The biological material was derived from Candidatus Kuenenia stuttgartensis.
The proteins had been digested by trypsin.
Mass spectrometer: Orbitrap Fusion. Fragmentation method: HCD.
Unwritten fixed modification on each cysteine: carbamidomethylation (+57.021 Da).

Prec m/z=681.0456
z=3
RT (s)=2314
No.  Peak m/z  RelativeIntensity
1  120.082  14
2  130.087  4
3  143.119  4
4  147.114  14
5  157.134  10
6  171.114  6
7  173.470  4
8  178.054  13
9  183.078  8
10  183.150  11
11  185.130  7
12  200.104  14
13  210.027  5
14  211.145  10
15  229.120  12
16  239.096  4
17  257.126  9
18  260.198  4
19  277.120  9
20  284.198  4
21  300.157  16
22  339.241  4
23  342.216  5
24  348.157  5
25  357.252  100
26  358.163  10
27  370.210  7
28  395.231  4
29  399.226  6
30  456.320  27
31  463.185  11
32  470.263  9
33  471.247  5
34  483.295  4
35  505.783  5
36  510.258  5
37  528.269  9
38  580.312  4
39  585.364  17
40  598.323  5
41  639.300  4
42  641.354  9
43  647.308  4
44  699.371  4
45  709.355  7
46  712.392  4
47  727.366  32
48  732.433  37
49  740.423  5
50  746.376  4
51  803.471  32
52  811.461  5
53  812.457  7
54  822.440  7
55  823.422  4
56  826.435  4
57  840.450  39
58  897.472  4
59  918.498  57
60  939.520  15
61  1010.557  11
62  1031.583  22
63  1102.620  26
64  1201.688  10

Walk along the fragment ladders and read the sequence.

Neutral precursor mass: 2040.115 Da, from m/z 681.0456 at charge 3+.

Here is the y series, read from the C-terminus and starting from water plus a proton (19.018):
y1 147.114: +128.096 = K
y2 260.198: +113.084 = L/I
y3 357.252: +97.054 = P
y4 456.320: +99.068 = V
y5 585.364: +129.044 = E
y6 732.433: +147.069 = F
y7 803.471: +71.038 = A
y8 918.498: +115.027 = D
y9 1031.583: +113.085 = L/I
y10 1102.620: +71.037 = A
y11 1201.688: +99.068 = V
Delta mass, final y ion to intact peptide (MH+): 839.43 = unidentified residues

We read the b series from the N-terminus, starting from a proton (1.007):
b2 200.104: +199.097 = maybe A + Q; order not shown
b3 257.126: +57.022 = G
b4 370.210: +113.084 = L/I
b5 483.295: +113.085 = L/I
b6 598.323: +115.028 = D
b7 727.366: +129.043 = E
b8 840.450: +113.084 = L/I
b9 939.520: +99.070 = V
b10 1010.557: +71.037 = A

Partial sequence: <199.097>GLLDELVALDAFEVPLK. Any L could be I.

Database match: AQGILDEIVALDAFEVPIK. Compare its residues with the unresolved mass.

199.097: AQ, 199.096 by calculation
Total: 2040.114 Da calculated, 2040.115 Da from the precursor.

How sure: 99%
Annotated peaks: immonium F = 120.082, y1-NH3+ = 130.087, internal GI-CO = 143.119, y1+ = 147.114, internal AL-CO = 157.134, internal GI = 171.114, b2-NH3+ = 183.078, internal PI-CO = 183.150, internal AL = 185.130, b2+ = 200.104, internal PI = 211.145, internal LD = 229.120, b3+ = 257.126, y2+ = 260.198, internal FE = 277.120, internal GIL = 284.198, internal ALD = 300.157, y3-H2O+ = 339.241, a4+ = 342.216, internal AFE = 348.157, y3+ = 357.252, internal LDE = 358.163, b4+ = 370.210, internal GILD = 399.226, y4+ = 456.320, internal DAFE = 463.185, internal ILDE = 471.247, b5+ = 483.295, b6-H2O+ = 580.312, y5+ = 585.364, b6+ = 598.323, a7+ = 699.371, b7-H2O+ = 709.355, b7+ = 727.366, y6+ = 732.433, y7+ = 803.471, a8+ = 812.457, b8-H2O+ = 822.440, b8-NH3+ = 823.422, b8+ = 840.450, y8+ = 918.498, b9+ = 939.520, b10+ = 1010.557, y9+ = 1031.583, y10+ = 1102.620, y11+ = 1201.688